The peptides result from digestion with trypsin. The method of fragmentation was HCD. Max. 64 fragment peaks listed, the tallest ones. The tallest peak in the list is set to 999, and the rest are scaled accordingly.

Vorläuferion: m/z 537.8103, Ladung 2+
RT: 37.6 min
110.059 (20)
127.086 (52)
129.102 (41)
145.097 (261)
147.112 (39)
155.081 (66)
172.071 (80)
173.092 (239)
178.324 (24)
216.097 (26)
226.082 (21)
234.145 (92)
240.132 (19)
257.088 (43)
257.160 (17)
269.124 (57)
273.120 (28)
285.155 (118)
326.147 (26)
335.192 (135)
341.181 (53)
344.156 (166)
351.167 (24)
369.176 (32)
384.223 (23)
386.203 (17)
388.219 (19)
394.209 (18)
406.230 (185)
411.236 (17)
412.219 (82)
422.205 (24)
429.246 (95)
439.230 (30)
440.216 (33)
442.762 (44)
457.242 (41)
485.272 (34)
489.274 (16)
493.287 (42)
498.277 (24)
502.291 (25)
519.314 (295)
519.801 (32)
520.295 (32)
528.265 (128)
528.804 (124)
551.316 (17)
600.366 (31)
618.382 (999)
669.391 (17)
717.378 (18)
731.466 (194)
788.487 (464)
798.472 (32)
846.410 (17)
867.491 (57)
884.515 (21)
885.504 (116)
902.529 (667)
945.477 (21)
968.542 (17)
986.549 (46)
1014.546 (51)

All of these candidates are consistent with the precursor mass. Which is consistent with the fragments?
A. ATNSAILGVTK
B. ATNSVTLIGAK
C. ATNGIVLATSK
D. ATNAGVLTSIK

ATNGIVLATSK, labeled C. b and y ions matched in the spectrum: 5 for A, 5 for B, 14 for C and 5 for D.

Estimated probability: 0.99
Marked peaks: y1+ at 147.11, y2+ at 234.15, y3+ at 335.19, y4+ at 406.23, y5+ at 519.31, y6+ at 618.38, y7+ at 731.47, y8+ at 788.49, y9+ at 902.53, y10++ at 502.29, b2+ at 173.09, b4+ at 344.16, b5+ at 457.24, b7+ at 669.39, y1-H2O+ at 129.10, y4-H2O+ at 388.22, y6-H2O+ at 600.37, y9-H2O+ at 884.52, y9-NH3+ at 885.50, y9-H2O++ at 442.76, y10-NH3+ at 986.55, y10-H2O++ at 493.29, b2-H2O+ at 155.08, b3-H2O+ at 269.12, b4-H2O+ at 326.15, b5-H2O+ at 439.23, b5-NH3+ at 440.22, a2+ at 145.10, a5+ at 429.25, precursor-H2O++ at 528.80, int. NG at 172.07, int. TN at 216.10, int. TNG at 273.12, int. NGI at 285.16, int. NGIV at 384.22, int. TNGI at 386.20